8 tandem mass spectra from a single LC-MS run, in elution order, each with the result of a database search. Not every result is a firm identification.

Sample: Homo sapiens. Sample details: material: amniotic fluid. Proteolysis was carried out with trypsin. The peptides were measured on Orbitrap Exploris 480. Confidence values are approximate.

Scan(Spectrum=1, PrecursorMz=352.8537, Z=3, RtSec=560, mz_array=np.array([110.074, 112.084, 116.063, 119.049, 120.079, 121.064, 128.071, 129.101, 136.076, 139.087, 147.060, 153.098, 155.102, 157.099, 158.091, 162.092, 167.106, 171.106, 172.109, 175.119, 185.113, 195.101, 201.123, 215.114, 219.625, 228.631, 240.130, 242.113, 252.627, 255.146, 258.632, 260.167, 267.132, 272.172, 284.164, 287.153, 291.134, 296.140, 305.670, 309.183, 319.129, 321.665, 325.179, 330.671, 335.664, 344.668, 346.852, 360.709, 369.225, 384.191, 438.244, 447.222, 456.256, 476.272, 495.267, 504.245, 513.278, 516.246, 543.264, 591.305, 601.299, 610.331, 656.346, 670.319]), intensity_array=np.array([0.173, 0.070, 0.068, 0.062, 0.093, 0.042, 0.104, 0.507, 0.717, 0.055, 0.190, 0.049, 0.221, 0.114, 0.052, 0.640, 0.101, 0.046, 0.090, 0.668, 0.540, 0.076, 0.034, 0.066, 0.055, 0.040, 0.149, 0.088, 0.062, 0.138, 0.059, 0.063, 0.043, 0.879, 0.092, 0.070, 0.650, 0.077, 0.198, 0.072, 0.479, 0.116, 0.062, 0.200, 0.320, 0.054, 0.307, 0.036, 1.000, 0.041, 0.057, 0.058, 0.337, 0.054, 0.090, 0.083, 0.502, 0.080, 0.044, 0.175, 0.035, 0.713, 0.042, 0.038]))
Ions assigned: y1 +R 175.119 | y2 +P 272.172 | y3 +P 369.225 | y3^2 185.113 | y4 +S 456.256 | y4^2 228.631 | y5 +G 513.278 | y6 +P 610.331 | y6^2 305.670 | b2 +(+26)-YE 319.129 | b3 +K 447.222 | b5 +PG 601.299 | b6^2 +S 344.668 | y1-17 158.091 | y2-17 255.146 | y4-18 438.244 | y4-18^2 219.625 | y5-18 495.267 | y7-18^2 360.709 | b6-18 670.319 | b6-18^2 335.664 | b7-18^2 384.191 | a1 162.092 | a2 291.134 | parent-18^3 346.852 | internal PGS 242.113 | Y immonium 136.076
Assignment: (+26)-YEKPGSPPR - very likely
Matched intensity: 70% | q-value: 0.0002 | Order taken from the database: Y1-E2

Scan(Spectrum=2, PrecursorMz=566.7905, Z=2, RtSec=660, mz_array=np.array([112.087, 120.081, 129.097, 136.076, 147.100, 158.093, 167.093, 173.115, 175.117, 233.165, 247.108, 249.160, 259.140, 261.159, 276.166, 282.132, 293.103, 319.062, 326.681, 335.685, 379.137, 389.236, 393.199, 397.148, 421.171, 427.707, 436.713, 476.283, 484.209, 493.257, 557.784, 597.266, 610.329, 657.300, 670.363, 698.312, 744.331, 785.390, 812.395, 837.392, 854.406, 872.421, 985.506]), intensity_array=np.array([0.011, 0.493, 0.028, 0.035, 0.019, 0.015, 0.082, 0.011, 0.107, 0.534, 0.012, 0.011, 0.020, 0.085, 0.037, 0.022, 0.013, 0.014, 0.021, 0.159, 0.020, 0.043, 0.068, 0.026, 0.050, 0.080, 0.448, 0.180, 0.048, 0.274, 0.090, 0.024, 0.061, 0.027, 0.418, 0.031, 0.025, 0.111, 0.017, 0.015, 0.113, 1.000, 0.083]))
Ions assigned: y1 +R 175.117 | y2 +T 276.166 | y4 +SI 476.283 | y5 +H(cam) 670.363 | y5^2 335.685 | y6 +D 785.390 | y6^2 393.199 | y7 +S 872.421 | y7^2 436.713 | y8 +I 985.506 | y8^2 493.257 | b2 +FI 261.159 | b5 +SDH(cam) 657.300 | b6 +S 744.331 | y1-17 158.093 | y2-17 259.140 | y5-18^2 326.681 | y7-18 854.406 | y7-18^2 427.707 | a2 233.165 | parent-18^2 557.784 | internal SDH(cam)-18 379.137 | internal SDH(cam) 397.148 | R-17 immonium 112.087 | F immonium 120.081
Assignment: FISDH(cam)SITR - likely

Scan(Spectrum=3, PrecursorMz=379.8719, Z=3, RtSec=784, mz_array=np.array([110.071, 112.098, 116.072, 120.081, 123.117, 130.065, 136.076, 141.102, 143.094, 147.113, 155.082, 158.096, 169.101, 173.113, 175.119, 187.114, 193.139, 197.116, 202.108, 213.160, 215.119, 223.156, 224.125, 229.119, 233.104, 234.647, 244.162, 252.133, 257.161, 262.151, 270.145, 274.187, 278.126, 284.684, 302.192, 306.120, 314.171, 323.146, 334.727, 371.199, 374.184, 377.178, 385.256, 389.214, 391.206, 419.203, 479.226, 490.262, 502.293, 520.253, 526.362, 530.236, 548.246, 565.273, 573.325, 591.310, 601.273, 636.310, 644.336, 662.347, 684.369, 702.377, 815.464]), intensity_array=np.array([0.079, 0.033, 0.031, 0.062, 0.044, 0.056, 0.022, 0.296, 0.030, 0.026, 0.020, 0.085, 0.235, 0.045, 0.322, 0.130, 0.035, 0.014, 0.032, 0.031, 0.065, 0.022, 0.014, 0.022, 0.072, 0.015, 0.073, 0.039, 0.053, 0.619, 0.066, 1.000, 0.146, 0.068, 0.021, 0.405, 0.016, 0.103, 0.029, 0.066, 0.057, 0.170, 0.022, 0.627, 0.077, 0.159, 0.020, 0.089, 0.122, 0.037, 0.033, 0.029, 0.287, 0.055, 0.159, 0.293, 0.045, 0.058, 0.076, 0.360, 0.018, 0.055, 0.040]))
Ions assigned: y1 +R 175.119 | y2 +V 274.187 | y3 +D 389.214 | y4 +I 502.293 | y6 +EA 702.377 | y7 +I 815.464 | b2 +QH(cam) 323.146 | b4 +IE 565.273 | b5 +A 636.310 | y2-17 257.161 | y3-18 371.199 | y6-18 684.369 | b2-17 306.120 | b3-17 419.203 | b4-17 548.246 | internal ID 229.119 | internal IEA 314.171 | H immonium 110.071
Assignment: QH(cam)IEAIDVR - likely

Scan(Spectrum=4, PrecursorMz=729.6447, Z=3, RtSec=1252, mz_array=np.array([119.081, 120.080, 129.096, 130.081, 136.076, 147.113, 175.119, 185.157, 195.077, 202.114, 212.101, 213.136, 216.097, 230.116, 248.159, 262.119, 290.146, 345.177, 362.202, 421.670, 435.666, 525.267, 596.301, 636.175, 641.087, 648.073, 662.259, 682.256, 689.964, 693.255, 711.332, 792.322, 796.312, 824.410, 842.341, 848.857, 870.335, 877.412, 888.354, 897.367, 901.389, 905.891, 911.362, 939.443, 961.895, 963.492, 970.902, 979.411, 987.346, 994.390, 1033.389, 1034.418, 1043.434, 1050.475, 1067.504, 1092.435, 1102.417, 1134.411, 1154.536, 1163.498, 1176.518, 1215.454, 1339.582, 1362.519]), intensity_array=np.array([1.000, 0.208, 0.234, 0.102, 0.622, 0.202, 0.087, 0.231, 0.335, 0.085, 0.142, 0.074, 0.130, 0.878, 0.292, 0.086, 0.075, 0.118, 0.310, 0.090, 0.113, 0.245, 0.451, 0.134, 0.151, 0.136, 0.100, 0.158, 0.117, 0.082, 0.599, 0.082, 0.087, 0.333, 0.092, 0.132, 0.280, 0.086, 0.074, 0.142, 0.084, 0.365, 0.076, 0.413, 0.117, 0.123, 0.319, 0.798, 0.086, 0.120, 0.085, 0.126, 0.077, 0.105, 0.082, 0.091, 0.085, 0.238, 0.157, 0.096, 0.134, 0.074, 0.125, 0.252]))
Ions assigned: y1 +K 147.113 | y2 +T 248.159 | y3 +N 362.202 | y4 +Y 525.267 | y5 +A 596.301 | y6 +D 711.332 | y7 +L 824.410 | y8 +D 939.443 | y9 +Q 1067.504 | y10 +S 1154.536 | y14^2 848.857 | y15^2 +N 905.891 | y16^2 +F 979.411 | y17^2 +Q 1043.434 | b2 +TQ 230.116 | b7 870.335 | b8 +Y 1033.389 | y3-17 345.177 | y5-17^2 290.146 | y9-17 1050.475 | y15-17^2 897.367 | y16-17^2 970.902 | y17-18^2 1034.418 | b2-18 212.101 | b9-18 1102.417 | a7 842.341 | internal SQ 216.097 | internal FN 262.119 | F immonium 120.080 | Y immonium 136.076
Assignment: TQFNNNEYSQDLDAYNTK, carrying a sodium ion in place of a proton (+21.982 Da) at an undetermined site - very likely

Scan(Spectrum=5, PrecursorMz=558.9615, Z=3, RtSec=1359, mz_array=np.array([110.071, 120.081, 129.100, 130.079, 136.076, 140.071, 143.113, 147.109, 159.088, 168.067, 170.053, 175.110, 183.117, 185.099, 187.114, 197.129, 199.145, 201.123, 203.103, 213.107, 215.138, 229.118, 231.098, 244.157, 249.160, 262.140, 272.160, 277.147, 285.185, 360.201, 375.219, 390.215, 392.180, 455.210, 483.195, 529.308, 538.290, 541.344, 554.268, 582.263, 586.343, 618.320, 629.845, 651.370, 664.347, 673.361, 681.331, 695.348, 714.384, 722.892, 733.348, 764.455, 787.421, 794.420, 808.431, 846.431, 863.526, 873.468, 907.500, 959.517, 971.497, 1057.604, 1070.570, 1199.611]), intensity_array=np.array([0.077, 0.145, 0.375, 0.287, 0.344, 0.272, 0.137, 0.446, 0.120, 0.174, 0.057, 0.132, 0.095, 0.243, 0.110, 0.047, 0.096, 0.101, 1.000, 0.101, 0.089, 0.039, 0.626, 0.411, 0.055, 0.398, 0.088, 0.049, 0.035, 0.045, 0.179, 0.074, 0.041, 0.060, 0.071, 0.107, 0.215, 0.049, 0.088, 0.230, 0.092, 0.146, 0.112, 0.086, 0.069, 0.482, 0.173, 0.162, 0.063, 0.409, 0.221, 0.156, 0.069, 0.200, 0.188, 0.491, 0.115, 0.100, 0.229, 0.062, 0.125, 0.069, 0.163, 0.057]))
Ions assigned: y2 +DK 262.140 | y3 +L 375.219 | y4 +Y 538.290 | y5 +I 651.370 | y6 +L 764.455 | y7 +V 863.526 | y8 +H(cam) 1057.604 | y8^2 529.308 | y10^2 +SN 629.845 | y11^2 +S 673.361 | y12^2 +V 722.892 | y13^2 +E 787.421 | b2 +TE 231.098 | y11-18^2 664.347 | y12-17^2 714.384 | a2 203.103 | internal EV-28 201.123 | internal EV 229.118 | internal YLD 392.180 | internal SSNH(cam) 483.195 | H immonium 110.071 | Y immonium 136.076
Assignment: TEVSSNH(cam)VLIYLDK - very likely
Matched intensity: 43% | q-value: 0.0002 | Order taken from the database: S5-N6, D13-K14

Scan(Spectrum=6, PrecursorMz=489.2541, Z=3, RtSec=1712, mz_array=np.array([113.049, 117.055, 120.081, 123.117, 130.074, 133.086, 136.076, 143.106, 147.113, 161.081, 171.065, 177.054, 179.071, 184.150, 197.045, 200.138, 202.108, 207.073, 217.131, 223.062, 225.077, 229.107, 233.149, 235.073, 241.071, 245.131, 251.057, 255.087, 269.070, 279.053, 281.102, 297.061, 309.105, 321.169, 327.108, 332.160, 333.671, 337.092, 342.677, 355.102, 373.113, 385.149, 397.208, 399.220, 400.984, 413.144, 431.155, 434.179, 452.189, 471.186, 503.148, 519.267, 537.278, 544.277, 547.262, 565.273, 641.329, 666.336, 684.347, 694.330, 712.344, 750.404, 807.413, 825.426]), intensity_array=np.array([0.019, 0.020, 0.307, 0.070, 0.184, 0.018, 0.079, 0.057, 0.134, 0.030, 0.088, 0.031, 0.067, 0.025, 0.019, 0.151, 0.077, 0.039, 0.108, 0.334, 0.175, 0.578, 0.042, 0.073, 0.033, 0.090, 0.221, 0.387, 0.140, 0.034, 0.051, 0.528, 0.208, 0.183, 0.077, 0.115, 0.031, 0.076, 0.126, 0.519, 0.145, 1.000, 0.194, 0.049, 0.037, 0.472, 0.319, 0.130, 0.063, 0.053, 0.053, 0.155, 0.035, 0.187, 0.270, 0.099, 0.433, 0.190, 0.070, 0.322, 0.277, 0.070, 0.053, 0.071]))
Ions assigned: y1 +K 147.113 | y3 +SY 397.208 | y4 +F 544.277 | y5 +P 641.329 | y5^2 321.169 | b3 +EQH(cam) 452.189 | b4 +L 565.273 | b5 +F 712.344 | b6 +L 825.426 | b3-18 434.179 | b4-18 547.262 | b5-18 694.330 | b6-18 807.413 | a4 537.278 | a5 684.347 | internal PFS 332.160 | F immonium 120.081 | Y immonium 136.076
Assignment: EQH(cam)LFLPFSYK - toss-up / E(cam)QHLFLPFSYK - long shot / (cam)-EQHLFLPFSYK - long shot
These differ only in where the modification sits.

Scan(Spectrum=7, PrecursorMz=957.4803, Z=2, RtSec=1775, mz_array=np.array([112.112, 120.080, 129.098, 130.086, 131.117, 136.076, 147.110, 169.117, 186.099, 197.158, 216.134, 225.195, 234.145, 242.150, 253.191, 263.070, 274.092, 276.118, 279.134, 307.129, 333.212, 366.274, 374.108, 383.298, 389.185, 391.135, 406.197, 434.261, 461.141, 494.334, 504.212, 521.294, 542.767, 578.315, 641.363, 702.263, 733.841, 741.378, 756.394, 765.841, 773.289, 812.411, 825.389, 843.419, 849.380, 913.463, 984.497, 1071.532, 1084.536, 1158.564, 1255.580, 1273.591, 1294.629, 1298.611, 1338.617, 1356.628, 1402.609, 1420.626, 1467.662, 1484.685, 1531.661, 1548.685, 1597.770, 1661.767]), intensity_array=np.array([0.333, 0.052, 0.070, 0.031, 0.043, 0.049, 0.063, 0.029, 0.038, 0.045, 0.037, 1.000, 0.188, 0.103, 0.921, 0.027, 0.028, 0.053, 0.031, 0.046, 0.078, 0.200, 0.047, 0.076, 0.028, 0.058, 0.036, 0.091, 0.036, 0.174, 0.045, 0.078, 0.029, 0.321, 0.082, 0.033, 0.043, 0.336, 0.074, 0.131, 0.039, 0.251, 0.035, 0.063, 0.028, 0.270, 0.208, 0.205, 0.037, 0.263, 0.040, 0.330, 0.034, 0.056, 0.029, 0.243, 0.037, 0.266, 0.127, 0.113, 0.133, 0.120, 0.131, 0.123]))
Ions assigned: y2 +SK 234.145 | y3 +V 333.212 | y4 +T 434.261 | y5 +S 521.294 | y6 +G 578.315 | y7 +Y 741.378 | y8 +A 812.411 | y9 +T 913.463 | y10 +A 984.497 | y11 +S 1071.532 | y12 +S 1158.564 | y13 +D 1273.591 | y14 +M(ox) 1420.626 | y15 +Q 1548.685 | y16 +L 1661.767 | b2 +(+26)-LL 253.191 | b3 +L 366.274 | b4 +Q 494.334 | b5 +M(ox) 641.363 | b6 +D 756.394 | y1-17 130.086 | y2-18 216.134 | y13-18 1255.580 | y14-64 1356.628 | y14-18 1402.609 | y15-64 1484.685 | y15-17 1531.661 | y15-18^2 765.841 | y16-64 1597.770 | b10-18 1084.536 | a1 112.112 | a2 225.195 | internal LQ 242.150 | internal M(ox)D 263.070 | internal LQM(ox) 389.185 | internal LQM(ox)D 504.212 | Y immonium 136.076
Assignment: (+26)-LLLQM(ox)DSSATAYGSTVSK - likely

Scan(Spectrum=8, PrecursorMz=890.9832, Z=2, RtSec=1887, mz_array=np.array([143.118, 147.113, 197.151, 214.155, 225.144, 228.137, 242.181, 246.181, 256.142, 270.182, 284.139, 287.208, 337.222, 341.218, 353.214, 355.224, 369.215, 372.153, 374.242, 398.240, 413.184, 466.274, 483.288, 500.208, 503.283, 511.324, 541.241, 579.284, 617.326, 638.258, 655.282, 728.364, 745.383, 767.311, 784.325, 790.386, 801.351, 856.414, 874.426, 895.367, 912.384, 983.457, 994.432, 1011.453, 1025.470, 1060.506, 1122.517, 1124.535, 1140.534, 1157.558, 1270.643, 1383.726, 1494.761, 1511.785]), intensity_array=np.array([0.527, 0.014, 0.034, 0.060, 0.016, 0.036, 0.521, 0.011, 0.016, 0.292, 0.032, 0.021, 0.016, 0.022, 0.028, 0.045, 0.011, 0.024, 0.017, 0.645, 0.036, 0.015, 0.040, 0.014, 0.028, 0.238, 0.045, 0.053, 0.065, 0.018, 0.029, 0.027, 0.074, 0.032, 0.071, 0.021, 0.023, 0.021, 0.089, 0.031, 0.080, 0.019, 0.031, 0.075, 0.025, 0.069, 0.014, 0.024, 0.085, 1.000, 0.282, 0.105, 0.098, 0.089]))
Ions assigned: y1 +K 147.113 | y2 +V 246.181 | y3 +Q 374.242 | y4 +E 503.283 | y5 +N 617.326 | y6 +Q 745.383 | y7 +E 874.426 | y8 +W 1060.506 | y9 +P 1157.558 | y9^2 579.284 | y10 +L 1270.643 | y11 +I 1383.726 | y12 +Q 1511.785 | b2 +(cam)-IV 270.182 | b3 +Q 398.240 | b4 +I 511.324 | y6-17 728.364 | y7-18 856.414 | y9-17 1140.534 | y12-17 1494.761 | a1 143.118 | internal PW-28 256.142 | internal PW 284.139 | internal VQI 341.218 | internal EQN 372.153 | internal PWE 413.184 | internal QNEQ 500.208 | internal PWEQ 541.241 | internal PWEQN 655.282 | internal PWEQNE 784.325
Assignment: (cam)-IVQILPWEQNEQVK - likely